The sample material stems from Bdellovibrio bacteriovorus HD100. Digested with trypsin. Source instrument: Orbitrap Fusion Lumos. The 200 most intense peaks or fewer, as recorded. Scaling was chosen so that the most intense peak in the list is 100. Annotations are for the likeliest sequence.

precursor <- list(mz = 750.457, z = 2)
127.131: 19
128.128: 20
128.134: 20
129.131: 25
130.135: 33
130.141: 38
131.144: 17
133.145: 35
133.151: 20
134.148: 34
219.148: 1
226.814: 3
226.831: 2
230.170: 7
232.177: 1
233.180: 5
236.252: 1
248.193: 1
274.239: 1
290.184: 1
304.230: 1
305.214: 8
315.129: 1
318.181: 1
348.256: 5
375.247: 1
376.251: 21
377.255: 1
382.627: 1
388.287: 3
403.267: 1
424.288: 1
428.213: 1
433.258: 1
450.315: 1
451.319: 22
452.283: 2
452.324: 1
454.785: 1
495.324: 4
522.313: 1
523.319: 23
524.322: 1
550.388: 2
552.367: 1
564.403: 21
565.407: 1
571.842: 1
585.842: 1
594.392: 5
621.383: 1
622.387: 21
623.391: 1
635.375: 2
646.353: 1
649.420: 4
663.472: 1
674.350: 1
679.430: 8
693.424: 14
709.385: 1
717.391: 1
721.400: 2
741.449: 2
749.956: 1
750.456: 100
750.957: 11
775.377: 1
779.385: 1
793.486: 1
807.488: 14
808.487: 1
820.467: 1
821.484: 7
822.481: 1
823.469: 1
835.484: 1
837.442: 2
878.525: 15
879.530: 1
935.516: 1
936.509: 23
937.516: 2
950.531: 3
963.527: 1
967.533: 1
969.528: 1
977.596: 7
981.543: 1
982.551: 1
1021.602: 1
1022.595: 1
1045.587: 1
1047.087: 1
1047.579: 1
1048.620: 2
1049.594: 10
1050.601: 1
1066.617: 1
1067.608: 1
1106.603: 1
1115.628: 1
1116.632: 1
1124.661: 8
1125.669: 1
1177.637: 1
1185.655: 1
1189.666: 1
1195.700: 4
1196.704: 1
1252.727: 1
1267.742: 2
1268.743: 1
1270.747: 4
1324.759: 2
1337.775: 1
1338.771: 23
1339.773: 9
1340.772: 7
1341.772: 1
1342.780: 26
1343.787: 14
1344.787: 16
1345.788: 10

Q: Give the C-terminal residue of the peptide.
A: Lysine, i.e. K.

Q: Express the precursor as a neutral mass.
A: 1498.899 Da, from (m/z − 1.00728) × 2.

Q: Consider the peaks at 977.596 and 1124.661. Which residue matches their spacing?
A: Difference 147.065, in line with phenylalanine (F) (residue mass 147.068).

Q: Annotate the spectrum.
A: 451.319 = y1, 564.403 = y2, 679.430 = y3, 807.488 = y5, 878.525 = y6, 977.596 = y7, 1124.661 = y8, 376.251 = b1, 523.319 = b2, 622.387 = b3, 693.424 = b4, 821.484 = b6, 936.509 = b7, 1049.594 = b8, 348.256 = a1, 495.324 = a2, 594.392 = a3, 793.486 = a6, 1021.602 = a8, 741.449 = precursor-H2O^2, 750.456 = precursor^2, 315.129 = int(AGAD), 318.181 = int(FVA), 305.214 = whole tag, 127.131 = reporter, 128.128 = reporter, 128.134 = reporter, 129.131 = reporter, 130.135 = reporter, 130.141 = reporter, 131.144 = reporter, 133.145 = reporter, 133.151 = reporter, 134.148 = reporter, 377.255 = b1 13C, 452.324 = y1 13C, 524.322 = b2 13C, 565.407 = y2 13C, 623.391 = b3 13C, 750.957 = precursor^2 13C, 808.487 = y5 13C, 822.481 = b6 13C, 879.530 = y6 13C, 937.516 = b7 13C, 1050.601 = b8 13C, 1125.669 = y8 13C

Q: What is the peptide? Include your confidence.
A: [+304.2071]-AFVAGADIK[+304.2071]
Estimated confidence: firm, 99%
Probable second peptide in the scan: [+304.2071]-FAGEQLVK[+304.2071], charge 2, m/z 750.46; its peaks: 550.388 = y2, 663.472 = y3, 709.385 = b4, 837.442 = b5, 950.531 = b6